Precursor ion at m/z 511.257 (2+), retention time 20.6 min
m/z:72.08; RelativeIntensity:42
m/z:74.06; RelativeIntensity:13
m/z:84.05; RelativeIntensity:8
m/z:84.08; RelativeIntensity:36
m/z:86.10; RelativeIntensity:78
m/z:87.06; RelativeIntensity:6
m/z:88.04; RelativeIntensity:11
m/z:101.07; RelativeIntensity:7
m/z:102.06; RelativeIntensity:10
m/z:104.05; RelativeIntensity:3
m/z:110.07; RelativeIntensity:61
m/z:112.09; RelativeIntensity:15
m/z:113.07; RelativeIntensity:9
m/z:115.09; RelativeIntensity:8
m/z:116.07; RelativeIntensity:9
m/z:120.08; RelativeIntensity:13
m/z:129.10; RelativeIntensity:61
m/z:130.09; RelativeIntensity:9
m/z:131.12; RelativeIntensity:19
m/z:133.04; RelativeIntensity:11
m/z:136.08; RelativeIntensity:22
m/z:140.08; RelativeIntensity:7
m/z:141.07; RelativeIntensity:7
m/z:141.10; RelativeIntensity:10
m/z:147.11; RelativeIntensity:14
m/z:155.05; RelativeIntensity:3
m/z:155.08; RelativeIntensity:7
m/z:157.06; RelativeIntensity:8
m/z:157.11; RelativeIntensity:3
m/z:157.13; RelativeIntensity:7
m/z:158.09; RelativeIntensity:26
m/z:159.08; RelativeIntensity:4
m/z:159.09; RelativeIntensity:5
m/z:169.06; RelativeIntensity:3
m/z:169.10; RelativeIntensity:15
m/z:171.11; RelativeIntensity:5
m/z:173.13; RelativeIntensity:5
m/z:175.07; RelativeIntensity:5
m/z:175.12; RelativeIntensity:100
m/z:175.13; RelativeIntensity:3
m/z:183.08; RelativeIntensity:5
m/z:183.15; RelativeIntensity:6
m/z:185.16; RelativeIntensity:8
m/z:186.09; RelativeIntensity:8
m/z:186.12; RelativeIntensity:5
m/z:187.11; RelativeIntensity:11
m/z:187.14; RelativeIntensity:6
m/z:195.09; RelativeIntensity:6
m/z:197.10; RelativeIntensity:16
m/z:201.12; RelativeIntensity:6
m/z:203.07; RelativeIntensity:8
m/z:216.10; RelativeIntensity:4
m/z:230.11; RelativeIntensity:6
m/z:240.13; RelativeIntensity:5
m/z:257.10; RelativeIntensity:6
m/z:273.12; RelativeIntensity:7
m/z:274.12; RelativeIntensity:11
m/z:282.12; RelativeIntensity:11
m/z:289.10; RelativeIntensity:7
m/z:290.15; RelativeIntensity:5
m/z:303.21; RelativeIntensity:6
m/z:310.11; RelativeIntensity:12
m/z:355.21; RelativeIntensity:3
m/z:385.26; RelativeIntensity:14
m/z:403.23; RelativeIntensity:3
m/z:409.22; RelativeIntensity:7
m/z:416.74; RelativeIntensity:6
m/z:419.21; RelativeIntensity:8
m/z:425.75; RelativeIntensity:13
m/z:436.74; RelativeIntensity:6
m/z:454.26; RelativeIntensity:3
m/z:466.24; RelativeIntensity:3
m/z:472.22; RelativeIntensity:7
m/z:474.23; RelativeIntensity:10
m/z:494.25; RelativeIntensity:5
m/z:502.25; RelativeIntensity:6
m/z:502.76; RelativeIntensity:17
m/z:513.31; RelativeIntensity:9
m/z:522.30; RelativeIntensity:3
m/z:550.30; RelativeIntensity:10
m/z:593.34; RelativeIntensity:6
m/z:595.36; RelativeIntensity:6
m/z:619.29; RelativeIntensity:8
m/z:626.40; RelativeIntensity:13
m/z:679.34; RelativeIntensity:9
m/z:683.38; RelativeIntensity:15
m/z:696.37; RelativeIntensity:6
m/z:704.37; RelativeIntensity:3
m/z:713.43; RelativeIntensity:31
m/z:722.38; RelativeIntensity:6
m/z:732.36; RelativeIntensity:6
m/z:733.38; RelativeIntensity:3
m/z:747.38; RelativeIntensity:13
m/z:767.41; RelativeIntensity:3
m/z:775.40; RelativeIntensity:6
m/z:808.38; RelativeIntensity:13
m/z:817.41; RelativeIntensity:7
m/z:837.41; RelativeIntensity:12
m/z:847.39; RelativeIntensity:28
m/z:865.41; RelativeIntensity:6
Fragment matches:
175.12 → y1
290.15 → y2
403.23 → y3
550.30 → y4
679.34 → y5
808.38 → y6
472.22 → b4
619.29 → b5
732.36 → b6
847.39 → b7
157.11 → y1-18
158.09 → y1-17
273.12 → y2-17
474.23 → y7-17^2
197.10 → b2-17
704.37 → a6
502.25 → precursor-18^2
84.05 → imm(E-18)
86.10 → imm(L/I)
88.04 → imm(D)
102.06 → imm(E)
112.09 → imm(R-17)
120.08 → imm(F)
Putative peptide: GREEFLDR - 0.99
Modifications: none
Elemental formula: C43H68N14O15
Explained intensity: 33%
Taxon: Myxococcus xanthus

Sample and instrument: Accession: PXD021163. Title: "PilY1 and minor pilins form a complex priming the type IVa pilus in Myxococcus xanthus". The material is from Myxococcus xanthus DK 1622. Sample details: strain: DK1622 derivative. For digestion, trypsin was used. The measurements were made on Q Exactive.